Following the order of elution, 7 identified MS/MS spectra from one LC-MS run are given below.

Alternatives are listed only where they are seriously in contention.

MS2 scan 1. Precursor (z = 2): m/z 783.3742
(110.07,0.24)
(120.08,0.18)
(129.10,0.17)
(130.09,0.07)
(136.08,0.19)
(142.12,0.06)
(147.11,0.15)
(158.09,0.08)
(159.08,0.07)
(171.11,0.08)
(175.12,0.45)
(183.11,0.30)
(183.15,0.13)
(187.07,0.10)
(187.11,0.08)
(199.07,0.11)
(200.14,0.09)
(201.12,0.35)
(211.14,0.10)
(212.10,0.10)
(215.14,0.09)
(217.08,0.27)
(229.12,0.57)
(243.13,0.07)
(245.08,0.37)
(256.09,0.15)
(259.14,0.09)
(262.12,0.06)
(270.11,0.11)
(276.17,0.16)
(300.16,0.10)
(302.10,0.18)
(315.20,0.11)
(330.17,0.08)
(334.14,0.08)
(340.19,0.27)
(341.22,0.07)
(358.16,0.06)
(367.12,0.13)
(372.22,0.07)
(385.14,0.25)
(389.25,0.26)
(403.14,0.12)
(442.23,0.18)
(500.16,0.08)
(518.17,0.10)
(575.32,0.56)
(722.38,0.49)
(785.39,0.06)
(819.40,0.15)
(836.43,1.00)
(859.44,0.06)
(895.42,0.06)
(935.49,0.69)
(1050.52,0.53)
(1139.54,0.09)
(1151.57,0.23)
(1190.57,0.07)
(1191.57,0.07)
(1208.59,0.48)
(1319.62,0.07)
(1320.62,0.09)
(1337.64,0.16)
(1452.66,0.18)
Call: IDEGTDVNFGELTR (99%)
Interpreted peaks:
(110.07,0.24) <none>
(120.08,0.18) <F immonium>
(129.10,0.17) <none>
(130.09,0.07) <none>
(136.08,0.19) <none>
(142.12,0.06) <none>
(147.11,0.15) <none>
(158.09,0.08) <y1-NH3>
(159.08,0.07) <int. GT>
(171.11,0.08) <none>
(175.12,0.45) <y1>
(183.11,0.30) <none>
(183.15,0.13) <none>
(187.07,0.10) <int. EG>
(187.11,0.08) <none>
(199.07,0.11) <int. TD-H2O>
(200.14,0.09) <none>
(201.12,0.35) <a2>
(211.14,0.10) <none>
(212.10,0.10) <none>
(215.14,0.09) <int. LT>
(217.08,0.27) <int. TD>
(229.12,0.57) <b2>
(243.13,0.07) <int. EL>
(245.08,0.37) <int. DE>
(256.09,0.15) <none>
(259.14,0.09) <y2-NH3>
(262.12,0.06) <int. NF>
(270.11,0.11) <none>
(276.17,0.16) <y2>
(300.16,0.10) <int. GEL>
(302.10,0.18) <int. DEG>
(315.20,0.11) <none>
(330.17,0.08) <a3>
(334.14,0.08) <int. FGE>
(340.19,0.27) <none>
(341.22,0.07) <none>
(358.16,0.06) <b3>
(367.12,0.13) <none>
(372.22,0.07) <y3-NH3>
(385.14,0.25) <none>
(389.25,0.26) <y3>
(403.14,0.12) <int. DEGT>
(442.23,0.18) <none>
(500.16,0.08) <none>
(518.17,0.10) <none>
(575.32,0.56) <y5>
(722.38,0.49) <y6>
(785.39,0.06) <none>
(819.40,0.15) <y7-NH3>
(836.43,1.00) <y7>
(859.44,0.06) <none>
(895.42,0.06) <none>
(935.49,0.69) <y8>
(1050.52,0.53) <y9>
(1139.54,0.09) <none>
(1151.57,0.23) <y10>
(1190.57,0.07) <y11-H2O>
(1191.57,0.07) <y11-NH3>
(1208.59,0.48) <y11>
(1319.62,0.07) <y12-H2O>
(1320.62,0.09) <y12-NH3>
(1337.64,0.16) <y12>
(1452.66,0.18) <y13>

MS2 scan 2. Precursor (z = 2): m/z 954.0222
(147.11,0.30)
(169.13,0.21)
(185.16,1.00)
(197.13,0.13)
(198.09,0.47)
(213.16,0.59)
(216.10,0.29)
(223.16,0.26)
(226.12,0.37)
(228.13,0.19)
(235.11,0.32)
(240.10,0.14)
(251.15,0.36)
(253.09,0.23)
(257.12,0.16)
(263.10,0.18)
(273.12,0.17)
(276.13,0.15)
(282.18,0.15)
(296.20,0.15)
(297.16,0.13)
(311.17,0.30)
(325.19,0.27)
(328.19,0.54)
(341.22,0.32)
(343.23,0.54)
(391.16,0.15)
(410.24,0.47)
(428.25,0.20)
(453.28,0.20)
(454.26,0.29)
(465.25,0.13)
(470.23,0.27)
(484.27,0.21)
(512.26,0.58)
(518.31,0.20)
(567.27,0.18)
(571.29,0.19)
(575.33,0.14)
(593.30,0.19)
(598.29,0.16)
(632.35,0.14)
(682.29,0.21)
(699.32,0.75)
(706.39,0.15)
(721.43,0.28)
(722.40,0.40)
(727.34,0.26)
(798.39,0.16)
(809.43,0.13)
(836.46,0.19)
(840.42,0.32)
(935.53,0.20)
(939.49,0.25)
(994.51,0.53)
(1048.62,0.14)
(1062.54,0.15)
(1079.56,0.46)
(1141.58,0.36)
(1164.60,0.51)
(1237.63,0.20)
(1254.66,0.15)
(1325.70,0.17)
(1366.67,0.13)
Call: LVDFQQQIVDHIQPVK (99%)
Interpreted peaks:
(147.11,0.30) <y1>
(169.13,0.21) <none>
(185.16,1.00) <a2>
(197.13,0.13) <none>
(198.09,0.47) <none>
(213.16,0.59) <b2>
(216.10,0.29) <none>
(223.16,0.26) <none>
(226.12,0.37) <none>
(228.13,0.19) <none>
(235.11,0.32) <none>
(240.10,0.14) <none>
(251.15,0.36) <none>
(253.09,0.23) <none>
(257.12,0.16) <none>
(263.10,0.18) <none>
(273.12,0.17) <none>
(276.13,0.15) <none>
(282.18,0.15) <none>
(296.20,0.15) <none>
(297.16,0.13) <none>
(311.17,0.30) <none>
(325.19,0.27) <int. QPV>
(328.19,0.54) <b3>
(341.22,0.32) <int. QIV>
(343.23,0.54) <y3>
(391.16,0.15) <int. DFQ>
(410.24,0.47) <none>
(428.25,0.20) <none>
(453.28,0.20) <y4-H2O>
(454.26,0.29) <y4-NH3>
(465.25,0.13) <int. IVDH>
(470.23,0.27) <none>
(484.27,0.21) <none>
(512.26,0.58) <none>
(518.31,0.20) <none>
(567.27,0.18) <none>
(571.29,0.19) <none>
(575.33,0.14) <none>
(593.30,0.19) <none>
(598.29,0.16) <none>
(632.35,0.14) <none>
(682.29,0.21) <none>
(699.32,0.75) <none>
(706.39,0.15) <none>
(721.43,0.28) <y6>
(722.40,0.40) <none>
(727.34,0.26) <none>
(798.39,0.16) <none>
(809.43,0.13) <none>
(836.46,0.19) <y7>
(840.42,0.32) <none>
(935.53,0.20) <y8>
(939.49,0.25) <none>
(994.51,0.53) <none>
(1048.62,0.14) <y9>
(1062.54,0.15) <none>
(1079.56,0.46) <none>
(1141.58,0.36) <none>
(1164.60,0.51) <none>
(1237.63,0.20) <none>
(1254.66,0.15) <none>
(1325.70,0.17) <none>
(1366.67,0.13) <none>

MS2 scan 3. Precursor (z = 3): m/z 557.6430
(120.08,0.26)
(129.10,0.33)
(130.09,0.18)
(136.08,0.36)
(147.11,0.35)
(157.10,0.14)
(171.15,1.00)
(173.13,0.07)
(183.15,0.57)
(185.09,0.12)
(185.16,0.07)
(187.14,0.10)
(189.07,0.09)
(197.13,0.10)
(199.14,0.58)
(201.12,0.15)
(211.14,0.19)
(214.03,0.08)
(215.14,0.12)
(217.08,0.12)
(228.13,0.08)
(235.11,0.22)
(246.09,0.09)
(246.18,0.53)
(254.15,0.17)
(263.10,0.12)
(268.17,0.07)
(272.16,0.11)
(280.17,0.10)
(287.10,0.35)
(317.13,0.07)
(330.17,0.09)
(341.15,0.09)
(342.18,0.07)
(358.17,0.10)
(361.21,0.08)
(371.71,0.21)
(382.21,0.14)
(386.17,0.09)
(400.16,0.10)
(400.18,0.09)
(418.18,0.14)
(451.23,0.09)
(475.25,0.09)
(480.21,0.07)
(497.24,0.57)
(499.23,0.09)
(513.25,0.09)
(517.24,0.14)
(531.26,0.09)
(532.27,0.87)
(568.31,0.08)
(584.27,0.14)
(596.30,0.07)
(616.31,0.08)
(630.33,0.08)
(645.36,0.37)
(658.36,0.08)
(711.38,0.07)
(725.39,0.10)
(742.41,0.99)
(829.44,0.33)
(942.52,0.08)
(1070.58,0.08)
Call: VVITGMGALSPIGNDVK (99%)
Interpreted peaks:
(120.08,0.26) <none>
(129.10,0.33) <y1-H2O>
(130.09,0.18) <y1-NH3>
(136.08,0.36) <none>
(147.11,0.35) <y1>
(157.10,0.14) <int. SP-CO>
(171.15,1.00) <a2>
(173.13,0.07) <int. LS-CO>
(183.15,0.57) <int. PI-CO>
(185.09,0.12) <int. SP>
(185.16,0.07) <none>
(187.14,0.10) <int. IT-CO>
(189.07,0.09) <int. GM>
(197.13,0.10) <int. IT-H2O>
(199.14,0.58) <b2>
(201.12,0.15) <int. LS>
(211.14,0.19) <int. PI>
(214.03,0.08) <none>
(215.14,0.12) <int. IT>
(217.08,0.12) <none>
(228.13,0.08) <none>
(235.11,0.22) <none>
(246.09,0.09) <int. GMG>
(246.18,0.53) <y2>
(254.15,0.17) <int. ITG-H2O>
(263.10,0.12) <none>
(268.17,0.07) <int. PIG>
(272.16,0.11) <int. ITG>
(280.17,0.10) <none>
(287.10,0.35) <int. GND>
(317.13,0.07) <int. GMGA>
(330.17,0.09) <none>
(341.15,0.09) <none>
(342.18,0.07) <none>
(358.17,0.10) <none>
(361.21,0.08) <y3>
(371.71,0.21) <y7^2+>
(382.21,0.14) <int. PIGN>
(386.17,0.09) <int. GNDV>
(400.16,0.10) <none>
(400.18,0.09) <int. IGND>
(418.18,0.14) <none>
(451.23,0.09) <none>
(475.25,0.09) <y4>
(480.21,0.07) <none>
(497.24,0.57) <int. PIGND>
(499.23,0.09) <none>
(513.25,0.09) <none>
(517.24,0.14) <none>
(531.26,0.09) <none>
(532.27,0.87) <y5>
(568.31,0.08) <none>
(584.27,0.14) <none>
(596.30,0.07) <int. PIGNDV>
(616.31,0.08) <none>
(630.33,0.08) <none>
(645.36,0.37) <y6>
(658.36,0.08) <b7>
(711.38,0.07) <b8-H2O>
(725.39,0.10) <y7-NH3>
(742.41,0.99) <y7>
(829.44,0.33) <y8>
(942.52,0.08) <y9>
(1070.58,0.08) <y11>

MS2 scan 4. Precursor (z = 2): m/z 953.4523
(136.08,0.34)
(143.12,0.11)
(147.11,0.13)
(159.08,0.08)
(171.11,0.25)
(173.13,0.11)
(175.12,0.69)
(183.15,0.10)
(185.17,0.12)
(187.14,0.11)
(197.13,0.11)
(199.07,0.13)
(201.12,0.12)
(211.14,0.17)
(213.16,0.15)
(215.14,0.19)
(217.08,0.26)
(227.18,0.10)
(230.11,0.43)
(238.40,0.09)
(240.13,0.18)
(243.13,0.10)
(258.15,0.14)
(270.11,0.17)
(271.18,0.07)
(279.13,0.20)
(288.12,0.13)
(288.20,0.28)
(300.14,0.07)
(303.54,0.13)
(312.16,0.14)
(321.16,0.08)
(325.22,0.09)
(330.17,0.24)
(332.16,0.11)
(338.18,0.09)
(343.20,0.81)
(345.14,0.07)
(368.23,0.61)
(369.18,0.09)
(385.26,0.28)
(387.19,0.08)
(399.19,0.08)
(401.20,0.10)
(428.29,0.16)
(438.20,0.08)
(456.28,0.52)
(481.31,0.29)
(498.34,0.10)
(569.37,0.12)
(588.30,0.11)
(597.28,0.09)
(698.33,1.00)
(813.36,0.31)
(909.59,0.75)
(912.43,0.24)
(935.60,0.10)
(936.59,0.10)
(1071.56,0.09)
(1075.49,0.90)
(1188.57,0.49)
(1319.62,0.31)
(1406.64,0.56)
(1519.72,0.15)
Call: VASELSMIYVDTGAMYR (90%)
Interpreted peaks:
(136.08,0.34) <Y immonium>
(143.12,0.11) <a2>
(147.11,0.13) <none>
(159.08,0.08) <int. AS>
(171.11,0.25) <b2>
(173.13,0.11) <int. LS-CO>
(175.12,0.69) <y1>
(183.15,0.10) <none>
(185.17,0.12) <none>
(187.14,0.11) <none>
(197.13,0.11) <none>
(199.07,0.13) <int. SE-H2O>
(201.12,0.12) <int. LS>
(211.14,0.17) <none>
(213.16,0.15) <none>
(215.14,0.19) <int. EL-CO>
(217.08,0.26) <int. SE>
(227.18,0.10) <none>
(230.11,0.43) <int. TGA>
(238.40,0.09) <none>
(240.13,0.18) <b3-H2O>
(243.13,0.10) <int. EL>
(258.15,0.14) <b3>
(270.11,0.17) <int. ASE-H2O>
(271.18,0.07) <none>
(279.13,0.20) <none>
(288.12,0.13) <int. ASE>
(288.20,0.28) <none>
(300.14,0.07) <none>
(303.54,0.13) <none>
(312.16,0.14) <int. SEL-H2O>
(321.16,0.08) <y2-NH3>
(325.22,0.09) <none>
(330.17,0.24) <int. SEL>
(332.16,0.11) <int. LSM>
(338.18,0.09) <y2>
(343.20,0.81) <none>
(345.14,0.07) <int. DTGA>
(368.23,0.61) <none>
(369.18,0.09) <b4-H2O>
(385.26,0.28) <none>
(387.19,0.08) <b4>
(399.19,0.08) <none>
(401.20,0.10) <int. ASEL>
(428.29,0.16) <none>
(438.20,0.08) <none>
(456.28,0.52) <none>
(481.31,0.29) <none>
(498.34,0.10) <none>
(569.37,0.12) <none>
(588.30,0.11) <none>
(597.28,0.09) <y5>
(698.33,1.00) <y6>
(813.36,0.31) <y7>
(909.59,0.75) <none>
(912.43,0.24) <y8>
(935.60,0.10) <none>
(936.59,0.10) <none>
(1071.56,0.09) <none>
(1075.49,0.90) <y9>
(1188.57,0.49) <y10>
(1319.62,0.31) <y11>
(1406.64,0.56) <y12>
(1519.72,0.15) <y13>

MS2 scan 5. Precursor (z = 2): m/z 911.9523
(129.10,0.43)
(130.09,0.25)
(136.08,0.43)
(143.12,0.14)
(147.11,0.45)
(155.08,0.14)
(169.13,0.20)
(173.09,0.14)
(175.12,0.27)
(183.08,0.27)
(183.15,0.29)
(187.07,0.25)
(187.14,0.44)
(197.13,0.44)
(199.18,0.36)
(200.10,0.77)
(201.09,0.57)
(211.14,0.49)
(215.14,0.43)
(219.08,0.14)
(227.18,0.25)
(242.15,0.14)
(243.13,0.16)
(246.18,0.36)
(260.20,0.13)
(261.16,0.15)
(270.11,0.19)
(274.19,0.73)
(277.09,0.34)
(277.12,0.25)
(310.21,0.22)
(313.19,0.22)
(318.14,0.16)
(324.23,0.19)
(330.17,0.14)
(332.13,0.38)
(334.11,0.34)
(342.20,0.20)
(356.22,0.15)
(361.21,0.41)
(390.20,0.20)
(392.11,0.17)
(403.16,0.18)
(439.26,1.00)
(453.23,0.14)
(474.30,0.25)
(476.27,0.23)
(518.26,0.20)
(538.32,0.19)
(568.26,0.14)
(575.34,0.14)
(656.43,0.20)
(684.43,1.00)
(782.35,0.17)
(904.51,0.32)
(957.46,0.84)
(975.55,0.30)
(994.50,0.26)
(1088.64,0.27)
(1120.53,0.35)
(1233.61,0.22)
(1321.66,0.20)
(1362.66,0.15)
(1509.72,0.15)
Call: TLAENSNVLVVDDFMR (90%)
Interpreted peaks:
(129.10,0.43) <none>
(130.09,0.25) <none>
(136.08,0.43) <none>
(143.12,0.14) <none>
(147.11,0.45) <none>
(155.08,0.14) <none>
(169.13,0.20) <none>
(173.09,0.14) <none>
(175.12,0.27) <y1>
(183.08,0.27) <none>
(183.15,0.29) <none>
(187.07,0.25) <none>
(187.14,0.44) <a2>
(197.13,0.44) <b2-H2O>
(199.18,0.36) <none>
(200.10,0.77) <none>
(201.09,0.57) <none>
(211.14,0.49) <none>
(215.14,0.43) <b2>
(219.08,0.14) <none>
(227.18,0.25) <none>
(242.15,0.14) <none>
(243.13,0.16) <none>
(246.18,0.36) <none>
(260.20,0.13) <none>
(261.16,0.15) <none>
(270.11,0.19) <none>
(274.19,0.73) <none>
(277.09,0.34) <none>
(277.12,0.25) <none>
(310.21,0.22) <none>
(313.19,0.22) <none>
(318.14,0.16) <none>
(324.23,0.19) <none>
(330.17,0.14) <none>
(332.13,0.38) <none>
(334.11,0.34) <none>
(342.20,0.20) <none>
(356.22,0.15) <none>
(361.21,0.41) <none>
(390.20,0.20) <none>
(392.11,0.17) <none>
(403.16,0.18) <none>
(439.26,1.00) <none>
(453.23,0.14) <y3>
(474.30,0.25) <none>
(476.27,0.23) <none>
(518.26,0.20) <none>
(538.32,0.19) <none>
(568.26,0.14) <y4>
(575.34,0.14) <none>
(656.43,0.20) <none>
(684.43,1.00) <none>
(782.35,0.17) <y6>
(904.51,0.32) <none>
(957.46,0.84) <none>
(975.55,0.30) <none>
(994.50,0.26) <y8>
(1088.64,0.27) <none>
(1120.53,0.35) <none>
(1233.61,0.22) <none>
(1321.66,0.20) <none>
(1362.66,0.15) <none>
(1509.72,0.15) <none>
Probably mixed in: AQIFELYPLNDEDVR, 2+, precursor 911.45. Ions: b2 200.10, y2 274.19, b3 313.19, y4 518.26, y8 957.46, y9 1120.53, y10 1233.61, y11 1362.66, y12 1509.72

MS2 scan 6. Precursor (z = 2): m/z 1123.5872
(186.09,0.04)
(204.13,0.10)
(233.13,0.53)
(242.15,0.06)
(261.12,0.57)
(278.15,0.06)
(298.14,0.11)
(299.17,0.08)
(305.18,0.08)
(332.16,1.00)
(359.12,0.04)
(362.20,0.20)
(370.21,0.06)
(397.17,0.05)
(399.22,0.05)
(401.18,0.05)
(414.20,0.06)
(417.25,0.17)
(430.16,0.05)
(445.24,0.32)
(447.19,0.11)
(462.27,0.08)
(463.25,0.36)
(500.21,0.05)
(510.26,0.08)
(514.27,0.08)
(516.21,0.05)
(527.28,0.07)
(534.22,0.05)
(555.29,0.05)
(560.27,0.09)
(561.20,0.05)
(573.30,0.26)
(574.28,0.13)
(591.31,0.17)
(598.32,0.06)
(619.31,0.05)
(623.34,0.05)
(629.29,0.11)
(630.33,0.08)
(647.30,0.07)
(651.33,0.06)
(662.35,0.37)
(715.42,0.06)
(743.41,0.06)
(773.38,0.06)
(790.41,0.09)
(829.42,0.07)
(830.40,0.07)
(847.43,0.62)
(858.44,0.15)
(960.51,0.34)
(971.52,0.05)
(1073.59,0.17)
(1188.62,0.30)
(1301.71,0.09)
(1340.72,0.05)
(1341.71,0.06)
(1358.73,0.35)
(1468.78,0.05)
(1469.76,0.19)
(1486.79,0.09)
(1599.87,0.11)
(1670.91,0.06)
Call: DSIPYALQGIDILGQAQTGTGK (99%)
Interpreted peaks:
(186.09,0.04) <int. QG>
(204.13,0.10) <y2>
(233.13,0.53) <int. PY-CO>
(242.15,0.06) <int. LQ>
(261.12,0.57) <int. PY>
(278.15,0.06) <none>
(298.14,0.11) <b3-H2O>
(299.17,0.08) <int. LQG>
(305.18,0.08) <y3>
(332.16,1.00) <int. PYA>
(359.12,0.04) <none>
(362.20,0.20) <y4>
(370.21,0.06) <int. ALQG>
(397.17,0.05) <none>
(399.22,0.05) <int. GIDI>
(401.18,0.05) <none>
(414.20,0.06) <int. QGID>
(417.25,0.17) <none>
(430.16,0.05) <none>
(445.24,0.32) <y5-H2O>
(447.19,0.11) <none>
(462.27,0.08) <none>
(463.25,0.36) <y5>
(500.21,0.05) <none>
(510.26,0.08) <none>
(514.27,0.08) <none>
(516.21,0.05) <none>
(527.28,0.07) <none>
(534.22,0.05) <none>
(555.29,0.05) <none>
(560.27,0.09) <none>
(561.20,0.05) <none>
(573.30,0.26) <y6-H2O>
(574.28,0.13) <y6-NH3>
(591.31,0.17) <y6>
(598.32,0.06) <none>
(619.31,0.05) <a6>
(623.34,0.05) <none>
(629.29,0.11) <b6-H2O>
(630.33,0.08) <none>
(647.30,0.07) <b6>
(651.33,0.06) <none>
(662.35,0.37) <y7>
(715.42,0.06) <none>
(743.41,0.06) <none>
(773.38,0.06) <y8-NH3>
(790.41,0.09) <y8>
(829.42,0.07) <y9-H2O>
(830.40,0.07) <y9-NH3>
(847.43,0.62) <y9>
(858.44,0.15) <none>
(960.51,0.34) <y10>
(971.52,0.05) <none>
(1073.59,0.17) <y11>
(1188.62,0.30) <y12>
(1301.71,0.09) <y13>
(1340.72,0.05) <y14-H2O>
(1341.71,0.06) <y14-NH3>
(1358.73,0.35) <y14>
(1468.78,0.05) <y15-H2O>
(1469.76,0.19) <y15-NH3>
(1486.79,0.09) <y15>
(1599.87,0.11) <y16>
(1670.91,0.06) <y17>

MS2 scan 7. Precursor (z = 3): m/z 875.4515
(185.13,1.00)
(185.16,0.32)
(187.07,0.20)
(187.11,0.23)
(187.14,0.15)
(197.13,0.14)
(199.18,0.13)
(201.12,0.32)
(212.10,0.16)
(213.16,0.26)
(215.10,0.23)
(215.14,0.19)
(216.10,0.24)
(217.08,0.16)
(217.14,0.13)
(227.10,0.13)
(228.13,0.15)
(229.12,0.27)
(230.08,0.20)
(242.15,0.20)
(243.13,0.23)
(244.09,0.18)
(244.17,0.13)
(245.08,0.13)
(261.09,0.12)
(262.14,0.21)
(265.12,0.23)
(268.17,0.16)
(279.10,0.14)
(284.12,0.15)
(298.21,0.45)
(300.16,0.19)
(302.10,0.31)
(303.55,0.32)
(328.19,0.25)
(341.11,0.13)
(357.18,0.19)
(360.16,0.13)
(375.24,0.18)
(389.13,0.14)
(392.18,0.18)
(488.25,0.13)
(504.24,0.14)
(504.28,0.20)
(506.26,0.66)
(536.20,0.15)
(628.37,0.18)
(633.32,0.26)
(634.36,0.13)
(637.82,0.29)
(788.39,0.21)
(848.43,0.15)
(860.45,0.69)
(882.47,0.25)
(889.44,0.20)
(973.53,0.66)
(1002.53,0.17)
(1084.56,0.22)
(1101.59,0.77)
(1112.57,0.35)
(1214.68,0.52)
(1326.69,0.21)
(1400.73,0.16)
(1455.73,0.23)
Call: AILVDVENDSIETLTETFKPFDK (90%)
Interpreted peaks:
(185.13,1.00) <b2>
(185.16,0.32) <none>
(187.07,0.20) <none>
(187.11,0.23) <none>
(187.14,0.15) <none>
(197.13,0.14) <none>
(199.18,0.13) <none>
(201.12,0.32) <none>
(212.10,0.16) <none>
(213.16,0.26) <none>
(215.10,0.23) <none>
(215.14,0.19) <none>
(216.10,0.24) <none>
(217.08,0.16) <none>
(217.14,0.13) <none>
(227.10,0.13) <none>
(228.13,0.15) <none>
(229.12,0.27) <none>
(230.08,0.20) <none>
(242.15,0.20) <none>
(243.13,0.23) <none>
(244.09,0.18) <none>
(244.17,0.13) <none>
(245.08,0.13) <none>
(261.09,0.12) <none>
(262.14,0.21) <y2>
(265.12,0.23) <none>
(268.17,0.16) <none>
(279.10,0.14) <none>
(284.12,0.15) <none>
(298.21,0.45) <b3>
(300.16,0.19) <none>
(302.10,0.31) <none>
(303.55,0.32) <none>
(328.19,0.25) <int. LVD>
(341.11,0.13) <none>
(357.18,0.19) <none>
(360.16,0.13) <int. PFD>
(375.24,0.18) <none>
(389.13,0.14) <none>
(392.18,0.18) <y3-NH3>
(488.25,0.13) <y4-H2O>
(504.24,0.14) <none>
(504.28,0.20) <none>
(506.26,0.66) <y4>
(536.20,0.15) <none>
(628.37,0.18) <none>
(633.32,0.26) <none>
(634.36,0.13) <y5>
(637.82,0.29) <none>
(788.39,0.21) <none>
(848.43,0.15) <none>
(860.45,0.69) <none>
(882.47,0.25) <y7>
(889.44,0.20) <none>
(973.53,0.66) <none>
(1002.53,0.17) <none>
(1084.56,0.22) <none>
(1101.59,0.77) <none>
(1112.57,0.35) <y9>
(1214.68,0.52) <none>
(1326.69,0.21) <y11>
(1400.73,0.16) <none>
(1455.73,0.23) <y12>
Probably mixed in: FSDGEIQINIEESIR, 2+, precursor 875.44. Ions: y3 375.24, y4 504.28, b5 536.20, y5 633.32, y7 860.45, y8 973.53, y9 1101.59, y10 1214.68, y12 1400.73

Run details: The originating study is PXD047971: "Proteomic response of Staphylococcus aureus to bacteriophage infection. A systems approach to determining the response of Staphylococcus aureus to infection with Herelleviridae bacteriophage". Sample source (organism): Staphylococcus aureus. Conditions of this sample: strain: SA191REV (sequence type 239); material: cells; medium: LB. Proteolysis: trypsin. The instrument in this experiment was Q Exactive HF.